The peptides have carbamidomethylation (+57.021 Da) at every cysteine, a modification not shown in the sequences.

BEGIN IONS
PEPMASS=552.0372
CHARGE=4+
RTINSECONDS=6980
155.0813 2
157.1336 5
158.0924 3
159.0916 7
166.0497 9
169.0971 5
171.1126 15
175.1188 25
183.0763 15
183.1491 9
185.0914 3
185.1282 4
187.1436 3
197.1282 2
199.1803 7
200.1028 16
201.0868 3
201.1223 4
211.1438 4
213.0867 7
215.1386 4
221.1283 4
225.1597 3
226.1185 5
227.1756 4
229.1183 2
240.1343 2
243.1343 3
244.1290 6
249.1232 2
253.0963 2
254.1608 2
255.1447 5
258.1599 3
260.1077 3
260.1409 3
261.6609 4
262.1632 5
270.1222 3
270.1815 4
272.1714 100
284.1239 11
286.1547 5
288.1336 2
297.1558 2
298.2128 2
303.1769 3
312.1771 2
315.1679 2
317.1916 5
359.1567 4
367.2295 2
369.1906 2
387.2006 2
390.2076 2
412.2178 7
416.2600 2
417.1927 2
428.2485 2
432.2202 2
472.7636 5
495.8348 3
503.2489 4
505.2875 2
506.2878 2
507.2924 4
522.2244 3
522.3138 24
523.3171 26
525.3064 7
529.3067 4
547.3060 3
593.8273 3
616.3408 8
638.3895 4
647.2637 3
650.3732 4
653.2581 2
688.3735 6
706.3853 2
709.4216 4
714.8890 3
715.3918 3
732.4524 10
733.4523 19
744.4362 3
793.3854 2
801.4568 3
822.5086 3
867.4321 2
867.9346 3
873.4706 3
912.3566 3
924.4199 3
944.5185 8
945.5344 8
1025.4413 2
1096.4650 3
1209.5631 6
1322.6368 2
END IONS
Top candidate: MKPADFTDLEIAEKLADAAR
Reliability: 90%
Mods: none
Molecular formula: C96H157N25O32S
Calculated monoisotopic mass: 2204.1147 Da
Bonds covered: 12 of 19
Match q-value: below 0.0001
Taxon: Ruegeria pomeroyi
Peaks accounted for: y1 (175.1188) | y6 (616.3408) | y9 (944.5185) | y9++ (472.7636) | y3 (317.1916) | y5 (503.2489) | y10++ (529.3067) | y12++ (650.3732) | y11++ (593.8273) | y8 (873.4706) | y7 (744.4362) | y1-NH3 (158.0924) | b2 (260.1409) | y4 (432.2202)

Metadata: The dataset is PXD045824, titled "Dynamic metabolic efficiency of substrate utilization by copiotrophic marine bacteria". Species in the dataset: Alteromonas macleodii and Ruegeria pomeroyi DSS-3. Experimental condition: strain: DSS-3; material: cells; medium: glucose + acetate. The digesting enzyme was trypsin. Measurements were performed with Orbitrap Fusion as the instrument.